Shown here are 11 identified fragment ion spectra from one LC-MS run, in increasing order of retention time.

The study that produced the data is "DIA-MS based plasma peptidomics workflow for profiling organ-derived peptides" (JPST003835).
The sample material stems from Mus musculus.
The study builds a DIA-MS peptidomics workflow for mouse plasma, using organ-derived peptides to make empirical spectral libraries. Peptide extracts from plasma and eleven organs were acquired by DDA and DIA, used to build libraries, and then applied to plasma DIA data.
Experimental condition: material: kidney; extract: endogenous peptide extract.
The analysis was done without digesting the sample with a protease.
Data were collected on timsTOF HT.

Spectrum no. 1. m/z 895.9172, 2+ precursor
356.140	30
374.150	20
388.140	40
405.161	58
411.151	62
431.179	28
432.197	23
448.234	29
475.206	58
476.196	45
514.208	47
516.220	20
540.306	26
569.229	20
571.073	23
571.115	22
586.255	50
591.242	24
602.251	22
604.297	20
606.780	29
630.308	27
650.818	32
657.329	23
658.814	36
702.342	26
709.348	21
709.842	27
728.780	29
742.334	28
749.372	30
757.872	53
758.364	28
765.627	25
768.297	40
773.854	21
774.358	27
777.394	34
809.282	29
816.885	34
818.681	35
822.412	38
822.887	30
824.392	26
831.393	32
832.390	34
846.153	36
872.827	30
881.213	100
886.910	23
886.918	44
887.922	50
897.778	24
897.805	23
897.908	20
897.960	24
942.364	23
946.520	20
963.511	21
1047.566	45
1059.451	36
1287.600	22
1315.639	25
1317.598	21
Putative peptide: (+42.01)-TTETGPDSEVKKAQEE [99%]
Elemental formula: C73H119N19O33; Calculated mass: 1789.8218 Da; Matched intensity: 32%; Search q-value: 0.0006; Measured neutral mass: 1789.820 Da
Annotated peaks: 405.161 y3, 475.206 b4, 757.872 b14++, 514.208 b5-H2O, 476.196 y4, 388.140 y3-NH3, 1059.451 b10, 658.814 y12++, 356.140 b3-H2O, 431.179 int(DSEV), 630.308 y11++, 774.358 y14++ iso1, 824.392 y15++, 1315.639 b12, 886.910 parent-H2O++, 942.364 b9-H2O, 773.854 y14++, 709.348 y13++, 374.150 b3, 604.297 y5

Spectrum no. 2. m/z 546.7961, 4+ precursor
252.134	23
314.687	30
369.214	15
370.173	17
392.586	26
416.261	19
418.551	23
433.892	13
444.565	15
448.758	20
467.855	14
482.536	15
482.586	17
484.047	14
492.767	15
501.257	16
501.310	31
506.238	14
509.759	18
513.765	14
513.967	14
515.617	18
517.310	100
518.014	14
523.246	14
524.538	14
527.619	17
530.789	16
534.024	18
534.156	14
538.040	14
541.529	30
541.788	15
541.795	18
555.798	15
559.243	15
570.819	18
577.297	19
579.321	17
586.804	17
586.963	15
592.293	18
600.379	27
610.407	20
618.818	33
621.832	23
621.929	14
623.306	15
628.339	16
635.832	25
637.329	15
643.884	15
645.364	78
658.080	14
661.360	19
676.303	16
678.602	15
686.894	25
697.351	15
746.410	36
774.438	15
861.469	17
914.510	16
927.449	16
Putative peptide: AVADKVKEDSQVPATQTLQR [90%]
Elemental formula: C92H158N28O33; Calculated mass: 2183.1546 Da; Matched intensity: 27%; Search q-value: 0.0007; Measured neutral mass: 2183.155 Da
Annotated peaks: 517.310 y4, 645.364 y5, 746.410 y6, 635.832 b12++, 448.758 y8-H2O++, 577.297 b11-H2O++, 416.261 y3, 914.510 y8, 628.339 y5-NH3, 369.214 int(VPAT), 513.765 b10-NH3++

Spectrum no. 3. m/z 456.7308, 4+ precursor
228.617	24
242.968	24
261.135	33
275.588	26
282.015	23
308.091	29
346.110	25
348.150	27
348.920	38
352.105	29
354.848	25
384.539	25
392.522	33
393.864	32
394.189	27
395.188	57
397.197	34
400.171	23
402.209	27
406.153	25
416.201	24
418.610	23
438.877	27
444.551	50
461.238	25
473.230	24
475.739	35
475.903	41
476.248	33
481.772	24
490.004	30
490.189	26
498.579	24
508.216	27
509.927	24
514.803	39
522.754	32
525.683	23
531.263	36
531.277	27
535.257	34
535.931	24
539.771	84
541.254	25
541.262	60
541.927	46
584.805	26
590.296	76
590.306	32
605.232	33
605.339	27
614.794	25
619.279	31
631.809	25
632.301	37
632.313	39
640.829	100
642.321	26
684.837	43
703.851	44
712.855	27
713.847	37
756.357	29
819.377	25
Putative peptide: AIQSGSTTQFHFGMRR [90%]
Elemental formula: C78H122N26O23S; Calculated mass: 1822.8897 Da; Matched intensity: 28%; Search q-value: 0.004; Measured neutral mass: 1822.894 Da
Annotated peaks: 640.829 y10++, 539.771 y8++, 590.296 y9++, 703.851 y12-H2O++, 632.313 y10-H2O++ iso1, 632.301 y10-NH3++, 531.263 y8-NH3++, 475.739 y7++, 393.864 y9+++, 756.357 y13++, 712.855 y12++, 402.209 y6++, 631.809 y10-H2O++

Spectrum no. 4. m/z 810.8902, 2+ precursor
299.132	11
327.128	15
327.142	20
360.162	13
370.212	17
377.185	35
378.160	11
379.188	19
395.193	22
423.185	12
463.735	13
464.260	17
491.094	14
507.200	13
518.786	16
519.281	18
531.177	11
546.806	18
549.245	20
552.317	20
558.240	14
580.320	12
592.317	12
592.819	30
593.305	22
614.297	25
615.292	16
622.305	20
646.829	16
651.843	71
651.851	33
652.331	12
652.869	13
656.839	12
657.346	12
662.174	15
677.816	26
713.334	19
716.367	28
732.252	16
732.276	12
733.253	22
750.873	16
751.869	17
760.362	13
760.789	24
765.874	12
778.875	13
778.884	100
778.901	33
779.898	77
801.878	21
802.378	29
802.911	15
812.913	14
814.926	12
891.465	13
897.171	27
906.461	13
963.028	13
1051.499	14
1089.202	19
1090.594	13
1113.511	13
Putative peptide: (+42.01)-M(+15.99)EPDNSPRKIQFT [99%]
Elemental formula: C69H109N19O24S; Calculated mass: 1619.7614 Da; Matched intensity: 21%; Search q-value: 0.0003; Measured neutral mass: 1619.766 Da
Annotated peaks: 651.843 y11++, 377.185 y3-H2O, 802.378 parent-NH3++, 716.367 y12++, 395.193 y3, 801.878 parent-H2O++, 732.252 b6, 327.128 int(PDN), 1090.594 y9, 1113.511 b9, 531.177 b4

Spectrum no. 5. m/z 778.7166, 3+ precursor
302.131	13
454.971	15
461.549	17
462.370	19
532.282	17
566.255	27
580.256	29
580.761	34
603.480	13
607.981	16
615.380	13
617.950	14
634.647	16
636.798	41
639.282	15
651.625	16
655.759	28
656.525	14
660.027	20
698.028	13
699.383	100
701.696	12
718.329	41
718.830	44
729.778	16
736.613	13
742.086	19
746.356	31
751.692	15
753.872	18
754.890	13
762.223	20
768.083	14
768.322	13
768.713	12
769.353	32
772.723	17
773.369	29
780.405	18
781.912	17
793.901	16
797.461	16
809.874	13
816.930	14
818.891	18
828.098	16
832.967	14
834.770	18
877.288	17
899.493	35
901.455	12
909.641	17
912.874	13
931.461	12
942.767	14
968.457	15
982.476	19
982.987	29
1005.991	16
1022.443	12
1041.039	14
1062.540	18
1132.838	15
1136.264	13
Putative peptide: (+42.01)-SGGKYVDSEGHLYTVPIREQG [90%]
Elemental formula: C102H156N28O35; Calculated mass: 2333.1288 Da; Matched intensity: 29%; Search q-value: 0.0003; Measured neutral mass: 2333.128 Da
Annotated peaks: 699.383 y6, 718.830 b13++ iso1, 636.798 b12++, 718.329 b13++, 899.493 y8, 580.761 b11++ iso1, 580.256 b11++, 772.723 parent-H2O+++, 809.874 b15-NH3++, 1022.443 b10

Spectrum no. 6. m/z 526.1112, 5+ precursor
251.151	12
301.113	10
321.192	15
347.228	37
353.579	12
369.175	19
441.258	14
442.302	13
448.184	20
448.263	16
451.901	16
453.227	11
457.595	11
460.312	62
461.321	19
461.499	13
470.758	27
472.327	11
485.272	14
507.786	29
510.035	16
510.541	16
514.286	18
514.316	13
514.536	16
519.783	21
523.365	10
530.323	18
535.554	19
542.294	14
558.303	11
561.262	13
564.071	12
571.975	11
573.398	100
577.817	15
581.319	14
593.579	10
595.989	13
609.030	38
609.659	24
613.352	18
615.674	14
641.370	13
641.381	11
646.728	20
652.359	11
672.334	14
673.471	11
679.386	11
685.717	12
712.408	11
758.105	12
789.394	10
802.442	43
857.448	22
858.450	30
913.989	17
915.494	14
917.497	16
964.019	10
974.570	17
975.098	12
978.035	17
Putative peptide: KINDAFLHVMQRKSTGKVLLSLK [90%]
Elemental formula: C118H204N34O31S; Calculated mass: 2625.5152 Da; Matched intensity: 41%; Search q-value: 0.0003; Measured neutral mass: 2625.520 Da
Annotated peaks: 573.398 y5, 460.312 y4, 802.442 b7, 609.030 y16+++, 347.228 y3, 609.659 b16+++, 519.783 b9++, 448.184 int(NDAF), 646.728 y17+++, 530.323 y14+++, 978.035 b17++, 913.989 b16++, 542.294 b5, 672.334 b6-NH3, 442.302 y4-H2O, 652.359 b17+++, 301.113 int(NDA)

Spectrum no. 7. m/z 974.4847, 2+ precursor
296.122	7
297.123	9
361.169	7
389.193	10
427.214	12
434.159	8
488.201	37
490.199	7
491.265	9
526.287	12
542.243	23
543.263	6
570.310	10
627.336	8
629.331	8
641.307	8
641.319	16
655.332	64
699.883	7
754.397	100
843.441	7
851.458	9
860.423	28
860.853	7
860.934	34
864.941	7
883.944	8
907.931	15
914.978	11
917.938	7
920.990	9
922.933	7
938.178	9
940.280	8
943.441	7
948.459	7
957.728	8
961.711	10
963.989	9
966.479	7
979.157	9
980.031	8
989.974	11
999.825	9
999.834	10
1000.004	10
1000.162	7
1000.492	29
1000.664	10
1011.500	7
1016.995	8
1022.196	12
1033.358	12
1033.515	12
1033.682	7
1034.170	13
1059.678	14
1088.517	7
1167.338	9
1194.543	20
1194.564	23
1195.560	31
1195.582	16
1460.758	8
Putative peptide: IDPSEIVPEPKPASPGADE [90%]
Elemental formula: C85H134N20O32; Calculated mass: 1946.9473 Da; Matched intensity: 42%; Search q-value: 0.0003; Measured neutral mass: 1946.955 Da
Annotated peaks: 754.397 b7, 655.332 b6, 488.201 y5, 1195.560 y12 iso1, 860.423 y17++, 1194.564 y12, 542.243 b5, 427.214 y9-H2O++, 526.287 int(PSEIV), 851.458 b8, 627.336 a6, 1460.758 b14, 843.441 b17++, 917.938 y18++

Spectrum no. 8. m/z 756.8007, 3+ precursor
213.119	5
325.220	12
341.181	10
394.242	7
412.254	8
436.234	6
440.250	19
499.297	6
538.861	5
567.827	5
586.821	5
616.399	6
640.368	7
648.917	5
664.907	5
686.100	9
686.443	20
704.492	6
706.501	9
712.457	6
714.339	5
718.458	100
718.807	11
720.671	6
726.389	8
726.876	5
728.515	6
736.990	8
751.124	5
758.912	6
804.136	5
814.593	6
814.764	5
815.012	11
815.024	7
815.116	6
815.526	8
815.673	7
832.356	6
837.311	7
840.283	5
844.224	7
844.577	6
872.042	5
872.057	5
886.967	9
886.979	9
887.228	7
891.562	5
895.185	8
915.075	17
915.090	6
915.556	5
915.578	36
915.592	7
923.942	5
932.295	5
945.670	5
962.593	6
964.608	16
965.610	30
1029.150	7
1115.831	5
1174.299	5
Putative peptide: DPKVSLAVLNPYIKRTVKVK [90%]
Elemental formula: C105H182N28O27; Calculated mass: 2267.3729 Da; Matched intensity: 40%; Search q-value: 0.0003; Measured neutral mass: 2267.380 Da
Annotated peaks: 718.458 y19+++, 915.578 y16++ iso1, 440.250 b4, 915.075 y16++, 964.608 y17++, 815.012 y14++, 341.181 b3, 412.254 a4, 640.368 b6, 616.399 y10++, 664.907 y11-NH3++, 751.124 parent-NH3+++, 567.827 b11++

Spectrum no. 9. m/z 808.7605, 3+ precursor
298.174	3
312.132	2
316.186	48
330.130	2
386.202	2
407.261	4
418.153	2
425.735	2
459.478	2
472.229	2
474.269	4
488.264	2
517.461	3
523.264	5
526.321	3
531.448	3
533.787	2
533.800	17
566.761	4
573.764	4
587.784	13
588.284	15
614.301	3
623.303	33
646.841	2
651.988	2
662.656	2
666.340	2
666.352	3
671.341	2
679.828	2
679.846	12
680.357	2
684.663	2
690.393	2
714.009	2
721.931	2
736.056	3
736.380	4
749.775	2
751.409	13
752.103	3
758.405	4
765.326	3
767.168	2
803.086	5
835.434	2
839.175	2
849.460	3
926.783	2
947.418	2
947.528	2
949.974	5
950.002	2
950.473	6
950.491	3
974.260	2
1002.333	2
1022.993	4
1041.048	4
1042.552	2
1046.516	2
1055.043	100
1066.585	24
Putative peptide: GDSASKVISAEEALPGRTEPIPVT [90%]
Elemental formula: C104H174N28O38; Calculated mass: 2423.2544 Da; Matched intensity: 75%; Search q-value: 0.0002; Measured neutral mass: 2423.260 Da
Annotated peaks: 1055.043 b21++, 316.186 y3, 623.303 b13++, 1066.585 y10, 533.800 y10++, 588.284 b12++ iso1, 751.409 y22+++, 587.784 b12++, 679.846 b14++, 950.473 b19++ iso1, 803.086 parent-NH3+++, 523.264 b11++, 949.974 b19++, 758.405 b8, 298.174 y3-H2O, 526.321 y5, 614.301 b13-H2O++, 330.130 int(AEE), 671.341 b14-NH3++, 1046.516 b21-NH3++, 418.153 b5, 690.393 y13++

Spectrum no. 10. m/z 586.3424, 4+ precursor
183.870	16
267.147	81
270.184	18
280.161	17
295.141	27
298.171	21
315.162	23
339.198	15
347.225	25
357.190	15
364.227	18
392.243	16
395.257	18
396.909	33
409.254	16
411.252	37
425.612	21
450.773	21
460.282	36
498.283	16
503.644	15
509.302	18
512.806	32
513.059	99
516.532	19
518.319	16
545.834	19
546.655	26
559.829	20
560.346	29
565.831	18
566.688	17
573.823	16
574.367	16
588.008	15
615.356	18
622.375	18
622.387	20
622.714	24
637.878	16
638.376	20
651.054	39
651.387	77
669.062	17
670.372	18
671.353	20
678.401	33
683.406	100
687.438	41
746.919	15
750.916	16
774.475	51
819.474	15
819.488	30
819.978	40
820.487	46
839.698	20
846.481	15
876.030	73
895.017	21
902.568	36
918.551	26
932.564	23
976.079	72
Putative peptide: FFPSIIHRITPMKSLNLSLK [99%]
Elemental formula: C110H180N28O26S; Calculated mass: 2341.3344 Da; Matched intensity: 42%; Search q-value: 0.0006; Measured neutral mass: 2341.340 Da
Annotated peaks: 683.406 y18+++, 267.147 a2, 651.387 y17+++ iso1, 876.030 y15++, 976.079 y17++, 774.475 y7, 687.438 y6, 651.054 y17+++, 902.568 y8, 512.806 y18++++, 295.141 b2, 546.655 y14+++, 347.225 y3, 932.564 y16++, 671.353 int(PMKSLN), 565.831 y10++, 574.367 y5, 819.474 y14++

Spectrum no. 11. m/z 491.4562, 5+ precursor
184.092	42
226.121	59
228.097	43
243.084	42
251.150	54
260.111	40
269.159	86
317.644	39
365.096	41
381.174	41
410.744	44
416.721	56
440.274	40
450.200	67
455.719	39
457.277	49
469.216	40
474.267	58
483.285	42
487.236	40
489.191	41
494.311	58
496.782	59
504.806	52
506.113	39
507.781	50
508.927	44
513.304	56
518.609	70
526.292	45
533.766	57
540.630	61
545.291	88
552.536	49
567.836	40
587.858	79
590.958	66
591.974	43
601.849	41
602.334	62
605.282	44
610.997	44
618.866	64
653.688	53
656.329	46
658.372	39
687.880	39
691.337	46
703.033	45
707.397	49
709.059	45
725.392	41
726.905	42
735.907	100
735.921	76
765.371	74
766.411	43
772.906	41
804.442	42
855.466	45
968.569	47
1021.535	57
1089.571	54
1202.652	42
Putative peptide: SGTSYKDLMPHDLARAALSGLLH [90%]
Elemental formula: C107H173N31O33S; Calculated mass: 2452.2533 Da; Matched intensity: 16%; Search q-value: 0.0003; Measured neutral mass: 2452.245 Da
Annotated peaks: 735.907 y14++, 269.159 y2, 618.866 y12++, 251.150 y2-H2O, 504.806 y10++, 691.337 b20+++, 526.292 y5, 228.097 b3-H2O, 726.905 y14-H2O++